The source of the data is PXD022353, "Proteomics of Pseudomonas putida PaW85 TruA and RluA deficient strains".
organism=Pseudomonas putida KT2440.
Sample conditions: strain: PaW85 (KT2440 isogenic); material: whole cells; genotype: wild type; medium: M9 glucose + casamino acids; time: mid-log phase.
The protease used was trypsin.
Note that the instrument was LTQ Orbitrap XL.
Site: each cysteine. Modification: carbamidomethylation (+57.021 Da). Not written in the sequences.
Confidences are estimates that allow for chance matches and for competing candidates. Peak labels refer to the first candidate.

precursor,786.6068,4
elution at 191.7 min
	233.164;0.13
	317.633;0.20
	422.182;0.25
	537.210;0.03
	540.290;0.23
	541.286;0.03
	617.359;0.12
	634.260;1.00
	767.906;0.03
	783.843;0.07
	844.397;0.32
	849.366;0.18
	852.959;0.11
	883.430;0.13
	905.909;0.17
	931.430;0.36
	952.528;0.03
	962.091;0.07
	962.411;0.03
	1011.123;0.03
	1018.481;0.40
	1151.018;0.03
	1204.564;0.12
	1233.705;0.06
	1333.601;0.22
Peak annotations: 233.16 a2; 317.63 y5²⁺; 422.18 y3; 537.21 y4; 634.26 y5; 783.84 y13²⁺; 844.40 y7; 849.37 y14²⁺; 905.91 y15²⁺; 931.43 y8; 1018.48 b8; 1204.56 b9; 1333.60 b10
Candidate sequences:
#1 IFDDRELEWELMDDNYKSPIPDSCR [90%]
PTMs: only the fixed ones; Molecular formula: C136H203N35O47S2; Precursor mass error: -1.0 ppm; Matched intensity: 79%; Backbone bonds with an ion: 10 of 24; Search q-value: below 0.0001; Protein match: site-specific DNA-methyltransferase (adenine-specific) (hsdM, Q88DS8); Residues: 38-62; Measured neutral mass: 3142.398 Da; Order not fixed by the main ion series: I1-E8, D13-K17, P19-I20, S23-R25